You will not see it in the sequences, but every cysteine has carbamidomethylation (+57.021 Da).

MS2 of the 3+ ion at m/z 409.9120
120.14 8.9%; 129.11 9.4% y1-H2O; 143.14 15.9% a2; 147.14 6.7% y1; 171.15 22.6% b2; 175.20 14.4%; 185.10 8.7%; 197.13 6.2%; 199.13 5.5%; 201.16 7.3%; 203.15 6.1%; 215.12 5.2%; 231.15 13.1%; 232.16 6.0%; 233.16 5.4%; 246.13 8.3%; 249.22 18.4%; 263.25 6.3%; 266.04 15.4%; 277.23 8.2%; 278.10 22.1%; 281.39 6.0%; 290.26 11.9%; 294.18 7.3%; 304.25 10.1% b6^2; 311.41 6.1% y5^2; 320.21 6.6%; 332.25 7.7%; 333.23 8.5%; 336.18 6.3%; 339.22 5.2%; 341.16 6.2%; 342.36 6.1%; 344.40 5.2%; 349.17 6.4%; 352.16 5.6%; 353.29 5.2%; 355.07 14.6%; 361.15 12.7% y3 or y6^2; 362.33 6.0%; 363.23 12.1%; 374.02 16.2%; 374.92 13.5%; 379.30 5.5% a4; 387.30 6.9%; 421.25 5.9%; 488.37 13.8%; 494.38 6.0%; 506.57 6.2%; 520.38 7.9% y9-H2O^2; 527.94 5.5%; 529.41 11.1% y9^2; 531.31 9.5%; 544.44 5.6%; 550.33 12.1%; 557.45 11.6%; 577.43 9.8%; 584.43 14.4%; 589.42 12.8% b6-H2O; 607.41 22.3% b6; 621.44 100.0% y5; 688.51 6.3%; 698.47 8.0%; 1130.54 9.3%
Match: GLVHTVPYTLK
Chance of being right: 0.90
Modifications: none; Calculated monoisotopic mass: 1226.7023 Da; Error: +9.6 ppm; Stretches of unproven order: G1-L2, V3-V6, P7-L10

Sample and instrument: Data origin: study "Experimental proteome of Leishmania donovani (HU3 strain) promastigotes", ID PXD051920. Sample organism: Leishmania donovani. Conditions of this sample: strain: HU3; material: promastigote cells; time: mid-logarithmic growth phase; medium: RPMI with 10% fetal bovine serum and hemin. Proteolysis: trypsin. The spectra were recorded on LTQ Orbitrap Velos. Expect fragment mass errors of up to 0.5 m/z.